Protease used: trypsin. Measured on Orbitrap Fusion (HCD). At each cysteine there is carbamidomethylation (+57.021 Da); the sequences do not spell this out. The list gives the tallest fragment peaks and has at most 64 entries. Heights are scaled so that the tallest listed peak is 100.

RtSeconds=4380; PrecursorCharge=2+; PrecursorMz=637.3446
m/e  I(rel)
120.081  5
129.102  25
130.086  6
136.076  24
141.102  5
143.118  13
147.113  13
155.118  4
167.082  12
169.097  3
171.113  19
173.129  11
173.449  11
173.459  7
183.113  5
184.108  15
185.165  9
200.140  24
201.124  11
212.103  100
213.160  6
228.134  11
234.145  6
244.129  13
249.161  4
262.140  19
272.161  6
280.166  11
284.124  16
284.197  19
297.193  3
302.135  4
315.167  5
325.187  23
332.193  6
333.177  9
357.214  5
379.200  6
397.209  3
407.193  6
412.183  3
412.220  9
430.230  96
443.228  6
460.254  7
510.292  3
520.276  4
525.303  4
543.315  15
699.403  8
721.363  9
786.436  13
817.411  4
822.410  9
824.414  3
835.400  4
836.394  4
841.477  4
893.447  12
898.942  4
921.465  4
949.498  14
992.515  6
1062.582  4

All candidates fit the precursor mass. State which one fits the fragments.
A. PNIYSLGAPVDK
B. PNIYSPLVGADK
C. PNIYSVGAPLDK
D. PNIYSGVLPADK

Option D. Matched b and y ions: 8 for A, 9 for B, 9 for C and 11 for D.

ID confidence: 0.99
Fragment annotation: 129.10 = y1-H2O, 130.09 = y1-NH3, 136.08 = Imm-Y, 141.10 = internal-PA-CO, 147.11 = y1, 169.10 = internal-PA, 184.11 = a2, 185.17 = internal-VL-CO, 200.14 = internal-NI-CO, 212.10 = b2, 213.16 = internal-VL, 228.13 = internal-NI, 244.13 = y2-H2O, 262.14 = y2, 284.12 = internal-PAD, 297.19 = a3, 315.17 = y3-H2O, 325.19 = b3, 333.18 = y3, 357.21 = internal-SGVL, 397.21 = internal-LPAD, 407.19 = internal-YSGV, 412.22 = y4-H2O, 430.23 = y4, 525.30 = y5-H2O, 543.32 = y5, 699.40 = y7, 786.44 = y8, 949.50 = y9, 1062.58 = y10